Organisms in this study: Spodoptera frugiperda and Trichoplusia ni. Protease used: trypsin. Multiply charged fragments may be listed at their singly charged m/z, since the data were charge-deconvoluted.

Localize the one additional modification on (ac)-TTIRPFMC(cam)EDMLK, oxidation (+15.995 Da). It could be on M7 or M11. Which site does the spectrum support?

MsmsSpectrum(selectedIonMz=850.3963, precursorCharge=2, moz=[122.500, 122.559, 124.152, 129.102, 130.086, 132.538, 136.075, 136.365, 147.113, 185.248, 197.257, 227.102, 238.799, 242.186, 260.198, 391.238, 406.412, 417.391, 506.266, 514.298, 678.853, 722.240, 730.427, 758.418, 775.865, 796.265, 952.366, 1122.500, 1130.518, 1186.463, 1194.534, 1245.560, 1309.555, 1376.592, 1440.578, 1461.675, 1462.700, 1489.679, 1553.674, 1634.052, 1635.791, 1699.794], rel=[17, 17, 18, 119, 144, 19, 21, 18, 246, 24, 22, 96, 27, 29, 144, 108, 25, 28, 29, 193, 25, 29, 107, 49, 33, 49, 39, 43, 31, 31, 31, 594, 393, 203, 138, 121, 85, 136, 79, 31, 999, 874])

The signal assigned to y3 at 391.238, b9 at 1194.534 and b10 at 1309.555 is compatible with M7 and not with M11. The modification sits at M7, so the peptide is (ac)-TTIRPFM(ox)C(cam)EDMLK.

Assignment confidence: 99%
Labelled peaks:
129.102 → y1-H2O
130.086 → y1-NH3
147.113 → y1
227.102 → b2-H2O
242.186 → y2-H2O
260.198 → y2
391.238 → y3
506.266 → y4
514.298 → b4
730.427 → a6
758.418 → b6
796.265 → PFM(ox)C(cam)ED internal
1122.500 → y9-CH4SO
1194.534 → b9
1245.560 → b10-CH4SO
1309.555 → b10
1376.592 → b11-CH4SO
1440.578 → b11
1489.679 → b12-CH4SO
1553.674 → b12
1699.794 → precursor